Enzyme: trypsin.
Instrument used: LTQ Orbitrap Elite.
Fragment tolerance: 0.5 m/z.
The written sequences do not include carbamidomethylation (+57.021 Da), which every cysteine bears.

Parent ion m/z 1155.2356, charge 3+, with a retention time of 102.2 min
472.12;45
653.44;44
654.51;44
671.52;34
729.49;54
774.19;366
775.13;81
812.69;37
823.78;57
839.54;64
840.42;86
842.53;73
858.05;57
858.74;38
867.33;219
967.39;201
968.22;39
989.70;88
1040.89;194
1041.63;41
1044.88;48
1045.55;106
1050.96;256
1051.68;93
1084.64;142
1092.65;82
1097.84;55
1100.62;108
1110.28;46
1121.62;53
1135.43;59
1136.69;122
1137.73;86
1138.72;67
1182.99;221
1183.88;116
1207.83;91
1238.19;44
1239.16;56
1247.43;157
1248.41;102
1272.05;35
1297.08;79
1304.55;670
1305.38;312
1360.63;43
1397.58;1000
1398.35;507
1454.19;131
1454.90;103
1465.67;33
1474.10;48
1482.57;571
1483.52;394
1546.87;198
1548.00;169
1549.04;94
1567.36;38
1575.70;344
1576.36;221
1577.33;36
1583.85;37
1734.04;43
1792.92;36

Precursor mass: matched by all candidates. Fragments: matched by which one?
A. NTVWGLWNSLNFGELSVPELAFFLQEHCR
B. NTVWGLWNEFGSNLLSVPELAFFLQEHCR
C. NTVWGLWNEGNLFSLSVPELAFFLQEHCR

NTVWGLWNEGNLFSLSVPELAFFLQEHCR, labeled C. Matches (b and y ions) = 17 for A, 19 for B and 22 for C.

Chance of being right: 99%
Explained peaks: y(23)²⁺ 1397.58 | y(22)²⁺ 1304.55 | y(25)²⁺ 1482.57 | y(12)²⁺ 774.19 | y(26)²⁺ 1575.70 | y(26)³⁺ 1050.96 | y(20)²⁺ 1182.99 | y(14)²⁺ 867.33 | y(16)²⁺ 967.39 | y(12) 1546.87 | y(17)²⁺ 1040.89 | y(12) 13C 1548.00 | y(21)²⁺ 1247.43 | y(24)²⁺ 1454.19 | y(8) 1136.69 | b(9) 1100.62 | y(9) 1207.83 | y(7) 989.70 | b(7)-NH3 840.42 | y(8) 13C 1137.73 | y(6) 842.53 | b(7)-H2O 839.54 | y(13)²⁺ 823.78 | y(5) 729.49 | y(3) 472.12 | b(6)-NH3 654.51 | b(6)-H2O 653.44 | b(6) 671.52